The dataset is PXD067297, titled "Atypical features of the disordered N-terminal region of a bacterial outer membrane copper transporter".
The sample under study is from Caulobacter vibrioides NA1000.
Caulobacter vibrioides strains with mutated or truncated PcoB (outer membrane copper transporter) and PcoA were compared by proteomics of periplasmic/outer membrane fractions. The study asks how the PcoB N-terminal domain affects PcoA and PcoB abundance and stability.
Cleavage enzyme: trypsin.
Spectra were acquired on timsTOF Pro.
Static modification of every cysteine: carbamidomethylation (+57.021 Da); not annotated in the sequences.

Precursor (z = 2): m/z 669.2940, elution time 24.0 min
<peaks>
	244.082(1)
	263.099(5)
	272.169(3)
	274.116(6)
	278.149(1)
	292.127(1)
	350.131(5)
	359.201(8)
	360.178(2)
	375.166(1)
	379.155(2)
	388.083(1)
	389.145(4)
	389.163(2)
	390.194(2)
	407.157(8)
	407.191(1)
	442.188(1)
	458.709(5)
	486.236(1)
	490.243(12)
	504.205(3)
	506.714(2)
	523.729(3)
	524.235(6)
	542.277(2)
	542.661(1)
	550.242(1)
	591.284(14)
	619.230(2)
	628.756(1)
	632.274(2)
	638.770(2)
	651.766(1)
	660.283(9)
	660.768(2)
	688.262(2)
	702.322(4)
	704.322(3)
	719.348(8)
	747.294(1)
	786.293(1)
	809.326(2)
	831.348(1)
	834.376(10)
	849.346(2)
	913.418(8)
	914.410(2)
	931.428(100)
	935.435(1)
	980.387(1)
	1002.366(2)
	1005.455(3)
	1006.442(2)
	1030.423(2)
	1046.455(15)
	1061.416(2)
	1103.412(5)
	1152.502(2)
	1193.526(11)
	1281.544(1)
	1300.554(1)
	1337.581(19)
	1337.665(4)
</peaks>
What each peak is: 272.169 (y2); 274.116 (b3-H2O); 292.127 (b3); 350.131 (internal SFD); 359.201 (y3); 360.178 (y6++); 389.145 (b4-H2O); 407.157 (b4); 442.188 (internal PDQT); 490.243 (y4); 504.205 (b5); 523.729 (y9++); 591.284 (y5); 619.230 (b6); 632.274 (y11-NH3++); 660.283 (precursor-H2O++); 660.768 (precursor-NH3++); 702.322 (y6-NH3); 719.348 (y6); 747.294 (b7); 834.376 (y7); 913.418 (y8-H2O); 914.410 (y8-NH3); 931.428 (y8); 1046.455 (y9); 1193.526 (y10); 1337.581 (precursor)
Ranked matches:
1. GSFDPDQTMSPR	0.99
Elemental formula: C55H84N16O21S; Calculated monoisotopic mass: 1336.5718 Da; Matched intensity: 77%; Bonds covered: 9 of 11; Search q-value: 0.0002; Source protein: 3-oxoacyl-[acyl-carrier-protein] synthase 2 (CCNA_01750, A0A0H3CA77); Protein's organism: Caulobacter vibrioides; Precursor neutral mass: 1336.573 Da; Cleavage: one end was not made by the enzyme